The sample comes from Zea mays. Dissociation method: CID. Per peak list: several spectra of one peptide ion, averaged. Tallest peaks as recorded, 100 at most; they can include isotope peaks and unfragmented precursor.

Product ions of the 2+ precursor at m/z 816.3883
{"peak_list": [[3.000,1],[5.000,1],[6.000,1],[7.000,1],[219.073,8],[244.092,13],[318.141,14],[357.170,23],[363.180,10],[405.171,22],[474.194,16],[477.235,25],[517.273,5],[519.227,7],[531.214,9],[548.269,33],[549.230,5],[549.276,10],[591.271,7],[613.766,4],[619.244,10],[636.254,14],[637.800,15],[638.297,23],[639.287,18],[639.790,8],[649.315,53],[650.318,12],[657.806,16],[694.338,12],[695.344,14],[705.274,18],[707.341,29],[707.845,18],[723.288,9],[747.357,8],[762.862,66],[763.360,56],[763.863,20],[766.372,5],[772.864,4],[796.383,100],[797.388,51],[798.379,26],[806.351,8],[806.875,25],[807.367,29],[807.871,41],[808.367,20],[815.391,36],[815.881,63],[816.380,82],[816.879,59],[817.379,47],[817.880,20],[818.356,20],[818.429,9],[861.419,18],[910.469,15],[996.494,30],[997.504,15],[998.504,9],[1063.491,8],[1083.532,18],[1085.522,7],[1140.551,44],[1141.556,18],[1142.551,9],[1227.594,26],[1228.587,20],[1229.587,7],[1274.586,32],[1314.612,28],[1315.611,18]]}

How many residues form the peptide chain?
17 amino acid residues.

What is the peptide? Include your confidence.
SMVSSGSSIFTAGTGSR (99%)

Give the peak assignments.
796.383 = y8 | 816.380 = parent 2+ | 816.879 = parent 2+ 13C | 649.315 = y7 | 797.388 = y8 13C | 817.379 = parent 2+ 13C2 | 1140.551 = y12 | 807.871 = parent-NH3 2+ | 548.269 = y6 | 996.494 = y10 | 707.341 = y15 2+ | 807.367 = parent-H2O 2+ | 1314.612 = y14 | 1227.594 = y13 | 798.379 = y8 13C2 | 477.235 = y5 | 405.171 = b4 | 818.356 = b9-H2O | 808.367 = parent-NH3 2+ 13C | 1228.587 = y13 13C | 817.880 = parent 2+ 13C3 | 705.274 = b8-H2O | 1141.556 = y12 13C | 1315.611 = y14 13C | 1083.532 = y11 | 707.845 = y15 2+ 13C | 474.194 = b5-H2O | 657.806 = y14 2+ | 997.504 = y10 13C | 636.254 = b7 | 318.141 = b3 | 650.318 = y7 13C | 549.276 = y6 13C | 531.214 = b6-H2O | 998.504 = y10 13C2 | 723.288 = b8 | 1142.551 = y12 13C2 | 219.073 = b2 | 1229.587 = y13 13C2 | 549.230 = b6 | 772.864 = y16 2+

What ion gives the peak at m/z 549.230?
m/z: 549.230 | Ion: b6 | Description: the first 6 residues (SMVSSG), charge 1+